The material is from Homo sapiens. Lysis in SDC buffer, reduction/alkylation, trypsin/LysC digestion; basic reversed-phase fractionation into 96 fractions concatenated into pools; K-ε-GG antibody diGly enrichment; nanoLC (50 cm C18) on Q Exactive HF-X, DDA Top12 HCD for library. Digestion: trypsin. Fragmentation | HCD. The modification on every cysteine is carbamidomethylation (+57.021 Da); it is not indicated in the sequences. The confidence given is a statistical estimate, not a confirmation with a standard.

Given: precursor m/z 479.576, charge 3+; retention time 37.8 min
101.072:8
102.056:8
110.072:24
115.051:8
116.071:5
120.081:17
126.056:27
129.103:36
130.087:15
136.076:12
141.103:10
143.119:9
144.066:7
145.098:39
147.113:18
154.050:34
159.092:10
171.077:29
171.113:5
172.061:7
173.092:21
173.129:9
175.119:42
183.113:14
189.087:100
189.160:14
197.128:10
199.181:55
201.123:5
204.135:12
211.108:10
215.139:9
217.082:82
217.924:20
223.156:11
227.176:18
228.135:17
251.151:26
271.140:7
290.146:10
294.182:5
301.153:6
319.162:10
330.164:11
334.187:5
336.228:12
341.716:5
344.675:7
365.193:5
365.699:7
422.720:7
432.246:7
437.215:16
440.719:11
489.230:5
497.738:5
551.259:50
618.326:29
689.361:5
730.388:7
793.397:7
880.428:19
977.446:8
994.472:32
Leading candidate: SEIINSK[GG]NFDR
Conf.: 99%
Alternatives: none
Modifications: a diglycine remnant of ubiquitin on K7
Molecular formula: C60H97N19O22
Monoisotopic mass: 1435.7056 Da
Bonds covered: 9 of 10
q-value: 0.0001
Taxon: Homo sapiens
Neutral mass: 1435.706 Da
Annotated peaks:
101.072:8 "?"
102.056:8 "imm. E"
110.072:24 "?"
115.051:8 "?"
116.071:5 "?"
120.081:17 "imm. F"
126.056:27 "?"
129.103:36 "?"
130.087:15 "?"
136.076:12 "?"
141.103:10 "?"
143.119:9 "?"
144.066:7 "?"
145.098:39 "?"
147.113:18 "?"
154.050:34 "?"
159.092:10 "?"
171.077:29 "?"
171.113:5 "?"
172.061:7 "?"
173.092:21 "?"
173.129:9 "?"
175.119:42 "y1"
183.113:14 "?"
189.087:100 "a2"
189.160:14 "?"
197.128:10 "?"
199.181:55 "?"
201.123:5 "?"
204.135:12 "?"
211.108:10 "?"
215.139:9 "?"
217.082:82 "b2"
217.924:20 "?"
223.156:11 "?"
227.176:18 "?"
228.135:17 "?"
251.151:26 "?"
271.140:7 "?"
290.146:10 "y2"
294.182:5 "?"
301.153:6 "?"
319.162:10 "?"
330.164:11 "b3"
334.187:5 "?"
336.228:12 "?"
341.716:5 "?"
344.675:7 "?"
365.193:5 "?"
365.699:7 "?"
422.720:7 "?"
432.246:7 "?"
437.215:16 "y3"
440.719:11 "y6^2"
489.230:5 "y7-NH3^2"
497.738:5 "y7^2"
551.259:50 "y4"
618.326:29 "?"
689.361:5 "?"
730.388:7 "?"
793.397:7 "y5"
880.428:19 "y6"
977.446:8 "y7-NH3"
994.472:32 "y7"